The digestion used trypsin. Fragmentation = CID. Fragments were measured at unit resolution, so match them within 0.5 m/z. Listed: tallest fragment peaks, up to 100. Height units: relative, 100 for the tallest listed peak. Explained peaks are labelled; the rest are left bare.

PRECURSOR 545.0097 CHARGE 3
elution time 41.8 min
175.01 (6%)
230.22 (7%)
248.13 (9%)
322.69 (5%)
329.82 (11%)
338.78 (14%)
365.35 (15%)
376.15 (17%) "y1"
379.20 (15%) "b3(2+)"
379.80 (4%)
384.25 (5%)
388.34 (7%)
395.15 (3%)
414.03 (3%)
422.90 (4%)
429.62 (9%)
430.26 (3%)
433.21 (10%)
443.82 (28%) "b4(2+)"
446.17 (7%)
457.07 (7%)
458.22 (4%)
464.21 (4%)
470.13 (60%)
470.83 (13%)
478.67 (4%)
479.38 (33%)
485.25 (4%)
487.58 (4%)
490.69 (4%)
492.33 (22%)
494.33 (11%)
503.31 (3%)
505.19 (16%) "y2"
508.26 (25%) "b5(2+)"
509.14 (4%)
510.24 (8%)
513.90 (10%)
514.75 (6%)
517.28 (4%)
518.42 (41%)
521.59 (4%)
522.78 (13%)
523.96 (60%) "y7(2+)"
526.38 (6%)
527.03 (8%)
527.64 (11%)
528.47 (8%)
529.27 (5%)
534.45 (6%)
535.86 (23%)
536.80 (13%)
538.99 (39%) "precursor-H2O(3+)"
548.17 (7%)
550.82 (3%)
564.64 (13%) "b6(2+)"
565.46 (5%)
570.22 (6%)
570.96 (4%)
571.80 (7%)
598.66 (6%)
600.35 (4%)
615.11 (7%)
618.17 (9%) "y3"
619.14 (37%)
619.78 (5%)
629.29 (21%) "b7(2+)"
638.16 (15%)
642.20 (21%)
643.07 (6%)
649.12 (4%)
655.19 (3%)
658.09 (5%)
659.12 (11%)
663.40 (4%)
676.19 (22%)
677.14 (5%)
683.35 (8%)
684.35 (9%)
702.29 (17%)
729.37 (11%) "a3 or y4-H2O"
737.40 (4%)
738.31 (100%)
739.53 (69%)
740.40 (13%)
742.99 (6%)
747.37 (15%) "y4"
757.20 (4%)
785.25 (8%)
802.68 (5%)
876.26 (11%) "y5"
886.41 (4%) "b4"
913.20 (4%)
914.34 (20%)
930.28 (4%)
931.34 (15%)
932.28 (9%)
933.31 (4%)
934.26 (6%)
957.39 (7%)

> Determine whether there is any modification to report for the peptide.
Yes: a TMT 6/10/11-plex tag on the N-terminus, a TMT 6/10/11-plex tag on K1 and a TMT 6/10/11-plex tag on K8.

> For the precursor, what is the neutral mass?
1632.007 Da, calculated as (m/z − 1.00728) × 3.

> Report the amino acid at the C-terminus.
Lysine (K).

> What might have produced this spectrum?
[+229.1629]-K[+229.1629]GIEELEK[+229.1629] (prob. 0.99)

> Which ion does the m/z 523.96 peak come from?
The annotation at m/z 523.96 is y7(2+), which stands for the last 7 residues (GIEELEK), charge 2+.

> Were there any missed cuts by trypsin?
The sequence shows 1: after K1.

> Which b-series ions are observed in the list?
b3, b4, b5, b6 and b7.